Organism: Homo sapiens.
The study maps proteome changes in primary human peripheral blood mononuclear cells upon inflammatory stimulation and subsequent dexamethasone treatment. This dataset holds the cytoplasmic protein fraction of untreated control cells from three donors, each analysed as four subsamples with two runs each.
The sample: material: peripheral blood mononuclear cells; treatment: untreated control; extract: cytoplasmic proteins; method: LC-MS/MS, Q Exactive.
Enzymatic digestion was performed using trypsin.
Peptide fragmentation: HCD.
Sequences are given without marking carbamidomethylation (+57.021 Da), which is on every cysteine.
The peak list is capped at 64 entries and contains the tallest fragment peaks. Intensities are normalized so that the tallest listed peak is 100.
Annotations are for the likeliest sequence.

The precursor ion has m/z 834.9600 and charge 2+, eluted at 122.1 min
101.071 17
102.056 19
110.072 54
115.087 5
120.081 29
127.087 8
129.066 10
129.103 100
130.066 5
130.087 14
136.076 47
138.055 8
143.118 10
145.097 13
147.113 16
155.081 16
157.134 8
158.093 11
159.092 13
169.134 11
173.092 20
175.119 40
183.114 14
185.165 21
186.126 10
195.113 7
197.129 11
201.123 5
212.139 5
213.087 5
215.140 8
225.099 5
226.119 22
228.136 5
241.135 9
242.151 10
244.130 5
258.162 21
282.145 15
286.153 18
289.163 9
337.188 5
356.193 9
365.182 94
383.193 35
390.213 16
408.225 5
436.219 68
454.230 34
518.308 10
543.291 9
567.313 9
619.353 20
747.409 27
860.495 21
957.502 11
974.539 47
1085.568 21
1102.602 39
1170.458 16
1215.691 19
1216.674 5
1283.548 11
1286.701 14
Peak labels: y_1 +R at 175.119, y_2 +N at 289.163, y_3 +T at 390.213, y_4 +K at 518.308, y_5 +T at 619.353, y_6 +Q at 747.409, y_7 +L at 860.495, y_8 +N at 974.539, y_9 +Q at 1102.602, y_10 +L at 1215.691, b_3 +[-17.0265]-QVA at 282.145, b_4 +T at 383.193, b_5 +A at 454.230, b_6 +L at 567.313, y_1-NH3 at 158.093, y_8-NH3 at 957.502, y_9-NH3 at 1085.568, y_9-NH3^2 at 543.291, b_4-H2O at 365.182, b_5-H2O at 436.219, a_2 at 183.114, internal-AT-CO at 145.097, internal-AT-H2O at 155.081, internal-AT at 173.092, internal-ATA-H2O at 226.119, internal-NL at 228.136, internal-LQ at 242.151, internal-ATA at 244.130, internal-LQN at 356.193, imm(Q) at 101.071
Best match: [-17.0265]-QVATALQNLQTKTNR
How sure: 90%
Modifications: cyclisation to pyroglutamate on the N-terminus | Chemical formula: C70H121N23O24 | Calculated mass: 1667.8955 Da | Bond coverage: 12 of 14 | Protein: Vinculin (VCL, P18206) | Taxon: Homo sapiens | Neutral mass: 1667.905 Da | Order not fixed by the main ion series: Q1-A3